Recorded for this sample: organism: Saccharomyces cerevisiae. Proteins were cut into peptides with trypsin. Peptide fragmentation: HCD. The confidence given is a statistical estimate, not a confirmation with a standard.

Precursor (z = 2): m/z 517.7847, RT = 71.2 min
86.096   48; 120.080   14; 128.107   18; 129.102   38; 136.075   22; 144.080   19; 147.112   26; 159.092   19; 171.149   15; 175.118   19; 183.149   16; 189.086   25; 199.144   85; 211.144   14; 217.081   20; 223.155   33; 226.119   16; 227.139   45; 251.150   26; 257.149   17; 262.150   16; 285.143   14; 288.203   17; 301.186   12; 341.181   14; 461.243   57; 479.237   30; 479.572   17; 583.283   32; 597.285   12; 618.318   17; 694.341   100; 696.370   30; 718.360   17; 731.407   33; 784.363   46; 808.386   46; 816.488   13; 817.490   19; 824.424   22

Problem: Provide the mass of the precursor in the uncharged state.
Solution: In daltons, 1033.555, from (m/z − 1.00728) × 2.

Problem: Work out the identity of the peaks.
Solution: 175.118 [y1 +R], 262.150 [y2 +S], 583.283 [y5 +GYT], 696.370 [y6 +I], 824.424 [y7 +Q], 461.243 [y8++ +P], 211.144 [b2 +LP], 183.149 [a2], 86.096 [imm(L/I)], 136.075 [imm(Y)]

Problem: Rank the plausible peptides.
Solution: LPQIGYTSR (0.99)